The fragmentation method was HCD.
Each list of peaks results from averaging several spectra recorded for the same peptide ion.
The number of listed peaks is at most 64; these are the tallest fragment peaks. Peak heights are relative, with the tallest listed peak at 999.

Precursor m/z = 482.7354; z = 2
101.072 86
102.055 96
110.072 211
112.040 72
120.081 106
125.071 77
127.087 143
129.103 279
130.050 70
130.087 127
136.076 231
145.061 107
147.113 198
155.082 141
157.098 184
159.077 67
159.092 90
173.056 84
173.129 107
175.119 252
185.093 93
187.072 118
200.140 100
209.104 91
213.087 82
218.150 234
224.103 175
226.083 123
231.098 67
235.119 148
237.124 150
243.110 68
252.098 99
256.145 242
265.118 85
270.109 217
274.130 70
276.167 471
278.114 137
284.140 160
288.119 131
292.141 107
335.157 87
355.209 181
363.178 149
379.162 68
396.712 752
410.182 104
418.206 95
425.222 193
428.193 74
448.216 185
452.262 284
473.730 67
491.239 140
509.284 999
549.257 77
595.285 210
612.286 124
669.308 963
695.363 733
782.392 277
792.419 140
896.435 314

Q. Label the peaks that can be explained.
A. y1 +K (147.113); y2 +A (218.150); y3 +H (355.209); y4 +P (452.262); y5 +G (509.284); y6 +W (695.363); y7 +P (792.419); y7++ (396.712); y8++ +G (425.222); b2 +DG (173.056); b3 +P (270.109); y1-H2O (129.103); y1-NH3 (130.087); y2-H2O (200.140); b3-H2O (252.098); a2 (145.061); precursor-H2O++ (473.730); internal-GPH (292.141); internal-GPHA (363.178); imm(H) (110.072); imm(W) (159.092)

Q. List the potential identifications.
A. DGPWGPHAK
Reliability: almost certain

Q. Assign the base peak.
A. Ion: y5. m/z: 509.284. Corresponds to the last 5 residues (GPHAK), charge 1+.

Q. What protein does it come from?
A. Succinate dehydrogenase flavoprotein subunit (sdhA, P0AC41), residues 304 to 312.

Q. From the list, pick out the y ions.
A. y1, y2, y3, y4, y5, y6, y7 and y8.